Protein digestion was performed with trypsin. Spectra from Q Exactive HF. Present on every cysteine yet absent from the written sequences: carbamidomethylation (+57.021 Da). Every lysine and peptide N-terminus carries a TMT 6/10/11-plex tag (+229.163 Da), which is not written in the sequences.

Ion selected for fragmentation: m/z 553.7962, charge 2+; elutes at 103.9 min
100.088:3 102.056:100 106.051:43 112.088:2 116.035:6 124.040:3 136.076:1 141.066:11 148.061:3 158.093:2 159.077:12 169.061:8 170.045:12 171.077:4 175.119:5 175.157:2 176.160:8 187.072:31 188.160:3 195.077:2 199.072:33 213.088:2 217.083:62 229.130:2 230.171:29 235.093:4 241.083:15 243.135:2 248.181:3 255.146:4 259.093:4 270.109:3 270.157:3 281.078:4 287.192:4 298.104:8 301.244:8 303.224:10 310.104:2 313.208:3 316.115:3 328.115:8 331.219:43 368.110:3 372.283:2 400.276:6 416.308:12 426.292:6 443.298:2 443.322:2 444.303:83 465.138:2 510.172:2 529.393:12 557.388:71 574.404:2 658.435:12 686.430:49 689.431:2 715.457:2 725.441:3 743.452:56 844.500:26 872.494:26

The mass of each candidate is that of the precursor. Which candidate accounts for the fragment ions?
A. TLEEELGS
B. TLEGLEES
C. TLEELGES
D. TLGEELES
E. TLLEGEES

E, namely TLLEGEES.

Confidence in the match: high, 99%
Peaks accounted for: 102.056 imm. E | 106.051 y1 | 159.077 EG-CO internal | 169.061 EG-H2O internal | 187.072 EG internal | 217.083 y2-H2O | 230.171 tag ion | 235.093 y2 | 241.083 EE-H2O internal | 243.135 LE internal | 259.093 EE internal | 298.104 EGE-H2O internal | 303.224 a1 | 316.115 EGE internal | 331.219 b1 | 416.308 a2 | 426.292 b2-H2O | 444.303 b2 | 529.393 a3 | 557.388 b3 | 658.435 a4 | 686.430 b4 | 715.457 a5 | 725.441 b5-H2O | 743.452 b5 | 844.500 a6 | 872.494 b6